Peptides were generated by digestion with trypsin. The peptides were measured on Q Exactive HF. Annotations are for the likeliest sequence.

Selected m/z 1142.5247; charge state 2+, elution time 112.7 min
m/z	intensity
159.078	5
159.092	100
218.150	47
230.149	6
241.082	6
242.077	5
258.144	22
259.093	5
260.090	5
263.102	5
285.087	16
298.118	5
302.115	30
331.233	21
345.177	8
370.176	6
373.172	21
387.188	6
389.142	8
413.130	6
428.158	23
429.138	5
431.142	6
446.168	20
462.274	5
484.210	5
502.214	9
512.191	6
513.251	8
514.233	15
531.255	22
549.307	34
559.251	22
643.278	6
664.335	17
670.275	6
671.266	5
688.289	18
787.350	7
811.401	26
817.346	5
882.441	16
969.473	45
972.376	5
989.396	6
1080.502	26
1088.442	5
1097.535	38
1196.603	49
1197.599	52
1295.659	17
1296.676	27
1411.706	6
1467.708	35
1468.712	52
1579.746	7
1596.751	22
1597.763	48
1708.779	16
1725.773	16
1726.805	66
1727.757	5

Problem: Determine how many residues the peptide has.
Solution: It has 21 residues.

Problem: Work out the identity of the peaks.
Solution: 218.15 [y2 +AK] | 331.23 [y3 +I] | 462.27 [y4 +M] | 549.31 [y5 +S] | 664.34 [y6 +D] | 811.40 [y7 +F] | 882.44 [y8 +A] | 969.47 [y9 +S] | 1097.54 [y10 +Q] | 1196.60 [y11 +V] | 1295.66 [y12 +V] | 1467.71 [y14 +GD] | 1596.75 [y15 +E] | 1725.77 [y16 +E] | 302.12 [b2 +WD] | 389.14 [b3 +S] | 446.17 [b4 +G] | 559.25 [b5 +I] | 688.29 [b6 +E] | 817.35 [b7 +E] | 989.40 [b9 +GD] | 1088.44 [b10 +V] | 1080.50 [y10-NH3] | 1579.75 [y15-NH3] | 1708.78 [y16-NH3] | 428.16 [b4-H2O] | 670.28 [b6-H2O] | 531.26 [a5] | 159.08 [internal SA] | 241.08 [internal EE-H2O] | 242.08 [internal DSG-H2O] | 258.14 [internal SGI] | 259.09 [internal EE] | 260.09 [internal DSG] | 263.10 [internal FD] | 373.17 [internal DSGI] | 387.19 [internal SGIE] | 431.14 [internal EEGD] | 159.09 [imm W] | 1197.60 [y11 isotope] | 1468.71 [y14 isotope]

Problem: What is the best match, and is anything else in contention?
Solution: WDSGIEEGDVVQSAFDSMIAK - 0.99

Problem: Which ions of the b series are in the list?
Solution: b2, b3, b4, b5, b6, b7, b9 and b10.

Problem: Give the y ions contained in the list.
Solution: y2, y3, y4, y5, y6, y7, y8, y9, y10, y11, y12, y14, y15 and y16.